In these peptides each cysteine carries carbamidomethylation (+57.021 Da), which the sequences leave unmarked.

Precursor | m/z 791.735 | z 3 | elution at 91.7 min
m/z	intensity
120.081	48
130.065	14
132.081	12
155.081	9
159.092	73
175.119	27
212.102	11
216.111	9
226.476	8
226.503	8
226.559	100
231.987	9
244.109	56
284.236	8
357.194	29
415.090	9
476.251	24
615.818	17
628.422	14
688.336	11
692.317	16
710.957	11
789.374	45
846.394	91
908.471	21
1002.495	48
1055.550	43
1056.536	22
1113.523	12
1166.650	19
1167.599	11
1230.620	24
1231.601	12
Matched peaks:
ion	m/z
y1	175.119
y5	628.422
y10	1230.620
y10^2	615.818
b2	244.109
b3	357.194
y18-H2O^2	1056.536
a2	216.111
PNYELA internal	688.336
immonium W	159.092
Candidate peptides:
* GWIVPNYELAPDM(ox)QDVQILR [0.90]
PTMs: oxidation on M13 | Backbone bonds with an ion: 5 of 19 | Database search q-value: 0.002 | Order not shown by the fragments: G1-W2, V4-A10, P11-D15, V16-L19
Likely interfering peptide: GAPHLFGDLFWEGVGPTDVSDR/3 at m/z 791.38, with y4 476.251, y7 789.374, y8 846.394, b9 908.471, y10 1002.495

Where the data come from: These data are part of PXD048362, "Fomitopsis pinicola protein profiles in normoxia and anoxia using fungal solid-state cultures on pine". Organism: Fomitopsis pinicola. The protease here was trypsin. Instrument of acquisition: Orbitrap Exploris 480.